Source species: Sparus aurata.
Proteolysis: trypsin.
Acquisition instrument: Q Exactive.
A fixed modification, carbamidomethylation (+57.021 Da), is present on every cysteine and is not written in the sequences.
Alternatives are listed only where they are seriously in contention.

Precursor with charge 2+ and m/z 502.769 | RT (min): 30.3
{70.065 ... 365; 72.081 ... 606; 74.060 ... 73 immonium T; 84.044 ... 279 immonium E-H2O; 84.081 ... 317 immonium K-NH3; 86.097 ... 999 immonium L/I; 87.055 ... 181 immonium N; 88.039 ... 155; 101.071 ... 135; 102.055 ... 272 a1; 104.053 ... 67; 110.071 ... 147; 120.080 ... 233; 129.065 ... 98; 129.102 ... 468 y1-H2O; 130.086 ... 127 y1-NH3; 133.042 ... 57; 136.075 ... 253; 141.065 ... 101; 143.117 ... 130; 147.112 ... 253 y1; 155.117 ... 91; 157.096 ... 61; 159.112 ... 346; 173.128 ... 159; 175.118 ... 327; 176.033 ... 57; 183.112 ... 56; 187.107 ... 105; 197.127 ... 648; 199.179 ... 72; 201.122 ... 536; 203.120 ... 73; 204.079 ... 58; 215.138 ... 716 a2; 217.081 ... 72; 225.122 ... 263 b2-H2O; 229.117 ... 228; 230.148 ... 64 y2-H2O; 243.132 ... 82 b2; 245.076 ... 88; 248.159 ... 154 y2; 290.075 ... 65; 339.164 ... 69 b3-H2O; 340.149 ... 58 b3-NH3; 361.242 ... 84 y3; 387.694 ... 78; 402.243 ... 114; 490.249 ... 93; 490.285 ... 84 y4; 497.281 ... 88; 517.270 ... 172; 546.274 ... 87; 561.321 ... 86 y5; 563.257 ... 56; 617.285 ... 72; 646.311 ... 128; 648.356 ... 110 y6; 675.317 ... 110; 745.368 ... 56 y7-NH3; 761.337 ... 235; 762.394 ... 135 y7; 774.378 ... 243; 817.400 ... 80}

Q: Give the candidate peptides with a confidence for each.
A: ELNSAELTK (prob. 90%)

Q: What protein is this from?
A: Eukaryotic translation initiation factor 4 gamma 1 (EIF4G1, A0A671XZG8), residues 1583 to 1591.

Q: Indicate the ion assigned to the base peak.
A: At m/z 86.097 the ion is immonium L/I, which denotes the immonium ion of leucine or isoleucine.